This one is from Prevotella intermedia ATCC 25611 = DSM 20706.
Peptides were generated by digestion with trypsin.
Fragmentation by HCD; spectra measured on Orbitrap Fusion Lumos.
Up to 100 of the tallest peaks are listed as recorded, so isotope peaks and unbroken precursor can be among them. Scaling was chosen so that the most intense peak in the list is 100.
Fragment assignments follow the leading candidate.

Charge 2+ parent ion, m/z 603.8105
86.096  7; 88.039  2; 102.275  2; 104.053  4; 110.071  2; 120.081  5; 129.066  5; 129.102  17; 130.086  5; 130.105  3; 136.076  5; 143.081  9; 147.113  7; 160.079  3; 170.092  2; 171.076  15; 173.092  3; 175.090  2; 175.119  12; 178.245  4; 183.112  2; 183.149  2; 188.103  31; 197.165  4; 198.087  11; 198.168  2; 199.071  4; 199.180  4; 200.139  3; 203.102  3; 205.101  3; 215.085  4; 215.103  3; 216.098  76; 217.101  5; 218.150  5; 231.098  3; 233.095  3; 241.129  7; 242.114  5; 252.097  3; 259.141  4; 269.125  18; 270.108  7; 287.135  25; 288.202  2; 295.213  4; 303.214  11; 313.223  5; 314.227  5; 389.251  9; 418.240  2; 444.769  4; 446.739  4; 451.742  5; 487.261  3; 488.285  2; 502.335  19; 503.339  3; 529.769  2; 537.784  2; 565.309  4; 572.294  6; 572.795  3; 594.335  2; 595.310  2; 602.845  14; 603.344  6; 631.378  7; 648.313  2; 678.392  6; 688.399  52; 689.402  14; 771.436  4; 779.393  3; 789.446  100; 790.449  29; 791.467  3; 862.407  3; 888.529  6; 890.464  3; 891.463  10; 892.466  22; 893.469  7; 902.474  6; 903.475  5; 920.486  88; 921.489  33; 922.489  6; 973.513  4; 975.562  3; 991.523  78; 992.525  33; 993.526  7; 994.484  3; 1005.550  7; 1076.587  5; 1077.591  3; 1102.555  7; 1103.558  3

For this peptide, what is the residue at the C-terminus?
Arginine, written R.

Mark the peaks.
175.119 y1 +R; 288.202 y2 +L; 389.251 y3 +T; 502.335 y4 +I; 631.378 y5 +E; 688.399 y6 +G; 789.446 y7 +T; 920.486 y8 +M; 991.523 y9 +A; 216.098 b2 +NT; 287.135 b3 +A; 771.436 y7-H2O; 902.474 y8-H2O; 451.742 y8-H2O^2; 973.513 y9-H2O; 487.261 y9-H2O^2; 537.784 y10-H2O^2; 198.087 b2-H2O; 199.071 b2-NH3; 269.125 b3-H2O; 270.108 b3-NH3; 188.103 a2; 259.141 a3; 173.092 int(TA); 205.101 int(MT-CO); 215.085 int(MT-H2O); 233.095 int(MT); 86.096 Imm-L/I; 104.053 Imm-M; 217.101 b2 isotope; 503.339 y4 isotope; 689.402 y6 isotope; 790.449 y7 isotope; 903.475 y8-H2O isotope; 921.489 y8 isotope; 922.489 y8 2nd isotope; 992.525 y9 isotope; 993.526 y9 2nd isotope

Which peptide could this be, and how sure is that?
NTAMTGEITLR, confident, 99%

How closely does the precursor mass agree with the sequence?
m/z calculated: 603.8110. Resulting error: -0.8 ppm.